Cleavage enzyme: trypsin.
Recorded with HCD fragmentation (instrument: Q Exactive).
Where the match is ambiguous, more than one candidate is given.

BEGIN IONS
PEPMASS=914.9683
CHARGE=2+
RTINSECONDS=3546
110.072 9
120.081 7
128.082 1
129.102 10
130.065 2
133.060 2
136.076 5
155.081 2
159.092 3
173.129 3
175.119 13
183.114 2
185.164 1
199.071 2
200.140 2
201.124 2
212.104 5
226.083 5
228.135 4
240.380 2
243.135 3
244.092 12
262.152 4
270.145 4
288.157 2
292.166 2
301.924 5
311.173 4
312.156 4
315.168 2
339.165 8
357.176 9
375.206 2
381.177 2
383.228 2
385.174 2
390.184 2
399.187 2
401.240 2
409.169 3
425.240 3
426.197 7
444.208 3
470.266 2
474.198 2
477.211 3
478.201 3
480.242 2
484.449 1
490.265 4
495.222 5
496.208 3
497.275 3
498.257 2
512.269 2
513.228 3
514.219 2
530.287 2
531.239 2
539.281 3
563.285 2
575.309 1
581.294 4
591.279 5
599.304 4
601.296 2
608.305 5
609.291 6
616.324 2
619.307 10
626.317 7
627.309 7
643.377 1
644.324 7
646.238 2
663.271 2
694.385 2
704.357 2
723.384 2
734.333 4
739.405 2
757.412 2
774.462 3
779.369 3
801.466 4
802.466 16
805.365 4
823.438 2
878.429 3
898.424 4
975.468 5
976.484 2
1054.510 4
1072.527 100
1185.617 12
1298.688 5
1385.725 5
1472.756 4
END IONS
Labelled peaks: y1 175.12, y4 490.27, y5 619.31, y6 734.33, y7 805.37, y9 975.47, y10 1072.53, y11 1185.62, y12 1298.69, y13 1385.73, y14 1472.76, b2 244.09, b3 357.18, b4 444.21, b5 531.24, b6 644.32, b7 757.41, y5-H2O 601.30, y10-H2O 1054.51, b2-H2O 226.08, b3-H2O 339.17, b4-H2O 426.20, b5-H2O 513.23, b5-NH3 514.22, b6-H2O 626.32, b6-NH3 627.31, b7-H2O 739.41, int. PG 155.08, int. LS-CO 173.13, int. LS-H2O 183.11, int. NL-CO 200.14, int. LS 201.12, int. NL 228.14, int. LSS-H2O 270.15, int. LSS 288.16, int. NLS 315.17, int. LSSL 401.24
Best hit: ENLSSLIPGLADETVDR (99%)
Chemical formula: C77H129N21O30
Calculated monoisotopic mass: 1827.9214 Da
Precursor mass error: +0.3 ppm
Source protein: Nucleolar protein 58 (BJF96_g482, A0A2J8EIN3)
Residues: 124-140